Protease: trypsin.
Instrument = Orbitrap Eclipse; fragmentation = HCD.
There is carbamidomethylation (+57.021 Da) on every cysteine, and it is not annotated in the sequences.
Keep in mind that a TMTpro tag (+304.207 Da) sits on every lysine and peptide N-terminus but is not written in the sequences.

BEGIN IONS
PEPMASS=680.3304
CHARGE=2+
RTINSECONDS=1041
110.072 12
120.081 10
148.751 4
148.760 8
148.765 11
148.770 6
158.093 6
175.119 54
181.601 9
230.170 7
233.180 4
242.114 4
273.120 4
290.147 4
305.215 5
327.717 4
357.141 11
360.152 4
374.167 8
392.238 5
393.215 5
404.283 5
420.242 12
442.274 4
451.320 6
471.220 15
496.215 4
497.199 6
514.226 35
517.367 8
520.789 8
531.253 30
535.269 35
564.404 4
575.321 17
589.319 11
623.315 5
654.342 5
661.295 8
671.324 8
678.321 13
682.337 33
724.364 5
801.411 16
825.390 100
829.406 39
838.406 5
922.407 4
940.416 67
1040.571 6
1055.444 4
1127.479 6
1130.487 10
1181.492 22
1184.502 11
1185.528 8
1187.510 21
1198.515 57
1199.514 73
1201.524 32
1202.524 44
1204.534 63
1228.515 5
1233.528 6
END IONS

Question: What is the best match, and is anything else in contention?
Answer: DDFFPGSDR (0.99)

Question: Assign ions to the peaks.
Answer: 120.081 [immonium F], 158.093 [y(1)-NH3], 175.119 [y(1)], 242.114 [int(PGS)], 273.120 [y(2)-NH3], 290.147 [y(2)], 305.215 [whole tag], 357.141 [int(PGSD)], 360.152 [y(3)-NH3], 420.242 [b(1)], 514.226 [y(5)-NH3], 531.253 [y(5)], 535.269 [b(2)], 654.342 [a(3)], 661.295 [y(6)-NH3], 671.324 [prec-H2O^2], 678.321 [y(6)], 682.337 [b(3)], 801.411 [a(4)], 825.390 [y(7)], 829.406 [b(4)], 922.407 [y(8)-H2O], 940.416 [y(8)]

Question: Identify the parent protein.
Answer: PRA1 family protein 3 (Arl6ip5, Q8R5J9), residues 12 to 20.

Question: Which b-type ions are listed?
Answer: b1, b2, b3 and b4.